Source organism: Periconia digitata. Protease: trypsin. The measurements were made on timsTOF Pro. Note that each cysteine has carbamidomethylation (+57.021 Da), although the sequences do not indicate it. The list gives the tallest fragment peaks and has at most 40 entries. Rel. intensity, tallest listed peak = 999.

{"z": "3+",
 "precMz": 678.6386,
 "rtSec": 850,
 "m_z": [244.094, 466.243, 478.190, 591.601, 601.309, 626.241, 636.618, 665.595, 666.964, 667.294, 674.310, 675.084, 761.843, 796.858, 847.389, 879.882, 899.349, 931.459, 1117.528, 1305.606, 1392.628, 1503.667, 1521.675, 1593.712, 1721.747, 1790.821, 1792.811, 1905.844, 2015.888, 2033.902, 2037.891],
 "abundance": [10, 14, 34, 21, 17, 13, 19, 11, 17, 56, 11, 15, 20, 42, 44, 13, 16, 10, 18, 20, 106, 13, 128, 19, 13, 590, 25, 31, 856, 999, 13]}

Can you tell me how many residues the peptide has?
It has 19 residues.

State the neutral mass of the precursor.
2032.894 Da, i.e. (m/z − 1.00728) × 3.

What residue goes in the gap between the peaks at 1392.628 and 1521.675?
Between the peaks lies a gap of 129.047, matching glutamate (E), for which the residue mass is 129.043.

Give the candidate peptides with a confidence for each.
QDPTAESSTADSKDPLDEK
Est. probability: 0.99

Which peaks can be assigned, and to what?
244.094 b2, 466.243 y8(2+), 601.309 y5, 796.858 y15(2+), 847.389 y16(2+), 879.882 b17(2+), 899.349 b9-18, 931.459 y8, 1117.528 y10, 1305.606 y12, 1392.628 y13, 1503.667 y14-18, 1521.675 y14, 1790.821 y17, 1905.844 y18, 2033.902 parent

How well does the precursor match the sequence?
The calculated m/z comes out at 678.6430, for an error of -6.5 ppm.